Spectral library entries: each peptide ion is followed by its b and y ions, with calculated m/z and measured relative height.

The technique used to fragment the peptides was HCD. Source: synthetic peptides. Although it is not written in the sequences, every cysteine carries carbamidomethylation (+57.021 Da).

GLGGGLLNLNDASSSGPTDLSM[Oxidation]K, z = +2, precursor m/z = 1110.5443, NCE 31
	[147.113] 14.1 y1
	[228.134] 35.4 b3
	[285.156] 44.4 b4
	[294.148] 31.8 y2
	[342.177] 52.3 b5
	[381.180] 97.7 y3
	[455.261] 92.1 b6
	[494.264] 72.5 y4
	[568.345] 47.9 b7
	[609.291] 26.3 y5
	[682.388] 21.0 b8
	[710.339] 10.0 y6
	[795.472] 23.7 b9
	[807.392] 45.1 y7
	[864.413] 84.1 y8
	[909.515] 8.8 b10
	[939.959] 8.4 y18^2
	[951.445] 61.1 y9
	[1024.542] 16.1 b11
	[1038.477] 63.6 y10
	[1095.579] 10.6 b12
	[1125.509] 87.0 y11
	[1196.546] 59.9 y12
	[1311.573] 51.4 y13
	[1425.616] 100.0 y14
	[1538.700] 46.6 y15
	[1652.743] 66.7 y16
	[1765.827] 15.2 y17

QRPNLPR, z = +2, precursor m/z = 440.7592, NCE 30
	[175.119] 38.0 y1
	[272.172] 22.6 y2
	[285.167] 33.1 b2
	[298.679] 17.4 y5^2
	[376.730] 5.2 y6^2
	[496.263] 14.2 b4
	[499.299] 7.3 y4
	[596.352] 100.0 y5
	[609.347] 43.1 b5
	[706.399] 5.0 b6

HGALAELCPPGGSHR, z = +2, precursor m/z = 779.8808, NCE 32
	[175.119] 24.2 y1
	[195.088] 52.1 b2
	[266.125] 45.6 b3
	[354.183] 3.4 y7^2
	[379.209] 31.5 b4
	[450.246] 28.5 b5
	[456.231] 3.0 y4
	[475.232] 4.1 b9^2
	[513.253] 3.9 y5
	[579.289] 26.0 b6
	[610.306] 11.1 y6
	[647.322] 5.8 y12^2
	[692.373] 15.2 b7
	[707.358] 100.0 y7
	[711.351] 2.5 y14^2
	[852.403] 27.3 b8
	[867.389] 49.9 y8
	[980.473] 42.5 y9
	[1109.516] 44.2 y10
	[1160.552] 2.5 b12
	[1180.553] 53.1 y11
	[1293.637] 30.9 y12
	[1364.674] 31.2 y13
	[1421.695] 34.5 y14

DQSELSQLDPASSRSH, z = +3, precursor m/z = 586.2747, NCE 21
	[156.077] 8.3 y1
	[244.093] 33.6 b2
	[331.125] 4.8 b3
	[371.186] 21.6 y7^2
	[428.699] 4.2 y8^2
	[460.167] 6.9 b4
	[485.241] 3.3 y9^2
	[549.270] 8.1 y10^2
	[573.251] 5.8 b5
	[592.786] 30.3 y11^2
	[649.328] 28.4 y12^2
	[713.850] 18.1 y13^2
	[741.364] 13.9 y7
	[757.366] 100.0 y14^2
	[757.858] 57.1 b14^2
	[788.342] 2.1 b7
	[856.391] 4.1 y8
	[1016.453] 3.5 b9

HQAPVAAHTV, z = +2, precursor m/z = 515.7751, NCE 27
	[110.071] 77.8 immonium H
	[219.134] 16.5 y2
	[266.125] 84.2 b2
	[337.162] 29.6 b3
	[338.182] 11.5 b7^2
	[347.698] 4.9 y7^2
	[356.193] 23.1 y3
	[406.712] 79.3 b8^2
	[427.230] 9.9 y4
	[447.246] 4.2 y9^2
	[457.236] 100.0 b9^2
	[498.267] 32.6 y5
	[533.283] 4.7 b5
	[597.336] 1.9 y6
	[604.320] 11.7 b6
	[675.357] 70.4 b7
	[694.388] 44.5 y7
	[765.425] 74.9 y8
	[812.416] 13.7 b8
	[893.484] 23.9 y9

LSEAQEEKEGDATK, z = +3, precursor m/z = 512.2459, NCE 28
	[147.113] 3.2 y1
	[201.123] 13.7 b2
	[248.160] 1.6 y2
	[319.198] 3.3 y3
	[374.695] 1.2 y7^2
	[439.217] 1.4 y8^2
	[491.246] 1.9 y5
	[567.767] 4.1 y10^2
	[603.286] 21.0 y11^2
	[620.289] 3.4 y6
	[667.807] 53.5 y12^2
	[711.323] 100.0 y13^2
	[748.384] 2.2 y7
	[877.426] 1.4 y8
	[1006.469] 2.7 y9

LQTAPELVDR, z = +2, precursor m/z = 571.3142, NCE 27
	[175.119] 7.0 y1
	[242.150] 59.3 b2
	[290.146] 1.6 y2
	[343.198] 17.8 b3
	[364.701] 12.5 y6^2
	[389.214] 2.5 y3
	[414.235] 5.5 b4
	[502.298] 3.8 y4
	[514.772] 5.1 y9^2
	[631.341] 2.4 y5
	[728.394] 76.0 y6
	[799.431] 28.7 y7
	[900.479] 100.0 y8